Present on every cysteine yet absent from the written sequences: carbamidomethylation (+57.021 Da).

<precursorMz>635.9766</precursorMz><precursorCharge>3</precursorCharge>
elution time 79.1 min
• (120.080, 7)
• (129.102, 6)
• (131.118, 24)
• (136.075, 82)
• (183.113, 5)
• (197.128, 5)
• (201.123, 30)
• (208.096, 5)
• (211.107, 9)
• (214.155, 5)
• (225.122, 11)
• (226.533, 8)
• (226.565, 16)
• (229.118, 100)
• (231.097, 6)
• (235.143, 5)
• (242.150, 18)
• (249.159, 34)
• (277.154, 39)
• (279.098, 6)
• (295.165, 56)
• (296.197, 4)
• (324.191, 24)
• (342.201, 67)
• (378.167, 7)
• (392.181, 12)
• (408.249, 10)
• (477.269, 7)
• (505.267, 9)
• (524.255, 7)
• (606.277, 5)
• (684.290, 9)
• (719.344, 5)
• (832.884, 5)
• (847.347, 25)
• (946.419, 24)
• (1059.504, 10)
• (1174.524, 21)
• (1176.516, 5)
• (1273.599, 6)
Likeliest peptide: LQLDYVDIVYCHRPD, high, 99%
Mods: only the fixed ones; Molecular formula: C85H128N22O26S; Calculated mass: 1904.9091 Da; Share of listed intensity explained: 34%; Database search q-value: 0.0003; Organism: Fervidobacterium changbaicum; Peptide ends: one end was not made by the enzyme; Order not fixed by the main ion series: L1-Q2, L3-Y5, H12-R13, P14-D15
Identified fragments:
• (120.080, 7) ?
• (129.102, 6) ?
• (131.118, 24) ?
• (136.075, 82) immonium Y
• (183.113, 5) ?
• (197.128, 5) ?
• (201.123, 30) ?
• (208.096, 5) ?
• (211.107, 9) ?
• (214.155, 5) a2
• (225.122, 11) b2-NH3
• (226.533, 8) ?
• (226.565, 16) ?
• (229.118, 100) ?
• (231.097, 6) y2
• (235.143, 5) ?
• (242.150, 18) b2
• (249.159, 34) ?
• (277.154, 39) ?
• (279.098, 6) ?
• (295.165, 56) ?
• (296.197, 4) ?
• (324.191, 24) ?
• (342.201, 67) ?
• (378.167, 7) int(DYV)
• (392.181, 12) int(LDY)
• (408.249, 10) ?
• (477.269, 7) ?
• (505.267, 9) ?
• (524.255, 7) y4
• (606.277, 5) ?
• (684.290, 9) y5
• (719.344, 5) ?
• (832.884, 5) y13++
• (847.347, 25) y6
• (946.419, 24) y7
• (1059.504, 10) y8
• (1174.524, 21) y9
• (1176.516, 5) ?
• (1273.599, 6) y10

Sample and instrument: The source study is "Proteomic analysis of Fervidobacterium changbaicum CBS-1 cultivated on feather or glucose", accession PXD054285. Taxon: Fervidobacterium changbaicum. Conditions of this sample: strain: CBS-1; genome: CP026721. The sample was digested using trypsin. Instrument = Orbitrap Exploris 480.